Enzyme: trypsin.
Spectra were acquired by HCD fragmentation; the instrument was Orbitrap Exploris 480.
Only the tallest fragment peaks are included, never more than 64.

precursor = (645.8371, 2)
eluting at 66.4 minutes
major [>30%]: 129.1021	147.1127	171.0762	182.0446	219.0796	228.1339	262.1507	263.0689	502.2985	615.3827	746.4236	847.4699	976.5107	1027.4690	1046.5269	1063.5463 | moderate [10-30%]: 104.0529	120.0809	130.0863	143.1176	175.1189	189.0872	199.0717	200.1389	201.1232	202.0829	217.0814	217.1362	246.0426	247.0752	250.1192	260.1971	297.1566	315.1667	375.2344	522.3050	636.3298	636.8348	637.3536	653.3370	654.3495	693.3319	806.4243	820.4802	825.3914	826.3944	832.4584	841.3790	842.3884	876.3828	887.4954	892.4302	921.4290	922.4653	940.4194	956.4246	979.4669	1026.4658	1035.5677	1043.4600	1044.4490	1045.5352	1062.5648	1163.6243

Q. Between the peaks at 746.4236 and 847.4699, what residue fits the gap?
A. A difference of 101.0463 is observed; it matches threonine (T), residue mass 101.0477.

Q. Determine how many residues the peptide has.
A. 12 residues.

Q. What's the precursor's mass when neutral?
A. Neutral mass: 1289.660 Da; formula: (m/z − 1.00728) × 2.

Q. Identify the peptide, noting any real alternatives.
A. GGISETMLNQIK
Reliability: 99%

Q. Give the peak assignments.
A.
104.0529,imm(M)
129.1021,y(1)-H2O+
130.0863,y(1)-NH3+
147.1127,y(1)+
200.1389,a(3)+
228.1339,b(3)+
260.1971,y(2)+
297.1566,b(4)-H2O+
315.1667,b(4)+
502.2985,y(4)+
615.3827,y(5)+
636.8348,precursor-H2O++
746.4236,y(6)+
847.4699,y(7)+
976.5107,y(8)+
1045.5352,y(9)-H2O+
1046.5269,y(9)-NH3+
1063.5463,y(9)+
Probably mixed in: DM(ox)SNGDMFLSR (2+, m/z 644.77): y(1)+ 175.1189, y(2)+ 262.1507, b(2)+ 263.0689, y(3)+ 375.2344, y(4)+ 522.3050, y(7)+ 825.3914, y(9)+ 1026.4658